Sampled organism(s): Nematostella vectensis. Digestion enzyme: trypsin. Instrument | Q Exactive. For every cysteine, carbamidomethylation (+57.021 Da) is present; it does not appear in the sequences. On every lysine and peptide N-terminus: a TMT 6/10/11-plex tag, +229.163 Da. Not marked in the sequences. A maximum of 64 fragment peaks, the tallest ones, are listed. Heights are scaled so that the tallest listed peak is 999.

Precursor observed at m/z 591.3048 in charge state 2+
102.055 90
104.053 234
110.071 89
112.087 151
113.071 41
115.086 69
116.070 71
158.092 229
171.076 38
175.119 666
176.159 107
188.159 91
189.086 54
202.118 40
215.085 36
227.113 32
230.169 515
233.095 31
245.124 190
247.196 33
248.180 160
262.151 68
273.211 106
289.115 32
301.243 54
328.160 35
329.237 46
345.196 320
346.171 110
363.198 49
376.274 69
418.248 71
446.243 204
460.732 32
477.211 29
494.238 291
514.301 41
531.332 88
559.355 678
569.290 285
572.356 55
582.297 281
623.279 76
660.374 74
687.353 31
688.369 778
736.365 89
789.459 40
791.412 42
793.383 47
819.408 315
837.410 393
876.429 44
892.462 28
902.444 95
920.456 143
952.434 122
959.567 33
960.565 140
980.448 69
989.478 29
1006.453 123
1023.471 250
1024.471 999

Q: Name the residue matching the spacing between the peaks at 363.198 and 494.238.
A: Delta = 131.040; match: methionine (M) (residue mass 131.040).

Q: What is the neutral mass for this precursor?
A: Taking the proton mass 1.00728 off the m/z and then multiplying by 2 gives 1180.595 Da.

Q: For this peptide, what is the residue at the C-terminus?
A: Residue: arginine (R).

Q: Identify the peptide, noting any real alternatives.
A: {"DTIEMTSR": 0.99}

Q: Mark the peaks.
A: 688.369: b4; 175.119: y1; 230.169: intact tag; 837.410: y7; 345.196: b1; 819.408: b5; 494.238: y4; 582.297: precursor-H2O++; 104.053: imm M; 158.092: y1-NH3; 446.243: b2; 245.124: y2-NH3; 112.087: imm R-NH3; 920.456: b6; 346.171: y3-NH3; 902.444: b6-H2O; 102.055: imm E; 736.365: y6; 531.332: a3; 623.279: y5; 660.374: a4; 418.248: a2; 262.151: y2; 189.086: TS internal; 363.198: y3; 791.412: a5; 171.076: TS-H2O internal; 215.085: MT-H2O internal; 233.095: MT internal; 477.211: y4-NH3; 989.478: b7-H2O; 892.462: a6